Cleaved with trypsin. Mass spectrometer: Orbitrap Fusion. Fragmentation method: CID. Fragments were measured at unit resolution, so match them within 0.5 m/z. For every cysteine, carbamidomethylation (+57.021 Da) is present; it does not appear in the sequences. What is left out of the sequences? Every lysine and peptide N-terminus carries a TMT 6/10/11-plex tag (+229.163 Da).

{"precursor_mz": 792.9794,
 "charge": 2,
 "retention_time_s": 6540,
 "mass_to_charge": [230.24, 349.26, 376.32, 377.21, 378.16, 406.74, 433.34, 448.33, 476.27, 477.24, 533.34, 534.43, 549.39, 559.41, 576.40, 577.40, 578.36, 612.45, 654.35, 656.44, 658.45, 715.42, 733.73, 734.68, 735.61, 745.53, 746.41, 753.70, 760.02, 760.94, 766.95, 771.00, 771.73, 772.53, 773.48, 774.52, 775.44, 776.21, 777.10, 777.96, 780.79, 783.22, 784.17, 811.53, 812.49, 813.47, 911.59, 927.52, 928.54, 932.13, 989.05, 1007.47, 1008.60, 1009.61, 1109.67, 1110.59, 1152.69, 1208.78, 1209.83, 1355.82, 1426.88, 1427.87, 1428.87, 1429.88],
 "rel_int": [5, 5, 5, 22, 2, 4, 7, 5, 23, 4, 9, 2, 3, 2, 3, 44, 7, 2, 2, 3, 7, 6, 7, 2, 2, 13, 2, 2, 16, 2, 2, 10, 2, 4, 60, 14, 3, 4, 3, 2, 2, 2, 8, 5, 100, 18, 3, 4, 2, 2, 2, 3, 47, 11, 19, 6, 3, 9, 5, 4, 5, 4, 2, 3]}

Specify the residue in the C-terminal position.
The residue is lysine (K).

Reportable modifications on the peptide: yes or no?
No, none to report.

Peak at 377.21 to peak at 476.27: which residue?
The residue mass of valine (V) is 99.07, which matches the gap of 99.06.

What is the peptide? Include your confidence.
FVTPVPGPQGK (confidence 99%)

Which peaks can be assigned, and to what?
376.32 = y1 | 433.34 = y2 | 658.45 = y4 | 715.42 = y5 | 812.49 = y6 | 406.74 = y6++ | 911.59 = y7 | 1008.60 = y8 | 1109.67 = y9 | 1208.78 = y10 | 377.21 = b1 | 476.27 = b2 | 577.40 = b3 | 773.48 = b5 | 927.52 = b7 | 1152.69 = b9 | 559.41 = b3-H2O | 656.44 = b4-H2O | 349.26 = a1 | 448.33 = a2 | 549.39 = a3 | 745.53 = a5 | 784.17 = precursor-H2O++ | 378.16 = b1 M+1 | 477.24 = b2 M+1 | 578.36 = b3 M+1 | 774.52 = b5 M+1 | 813.47 = y6 M+1 | 928.54 = b7 M+1 | 1009.61 = y8 M+1 | 1110.59 = y9 M+1

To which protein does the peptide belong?
Zinc finger protein 609 (ZNF609, O15014), residues 74 to 84.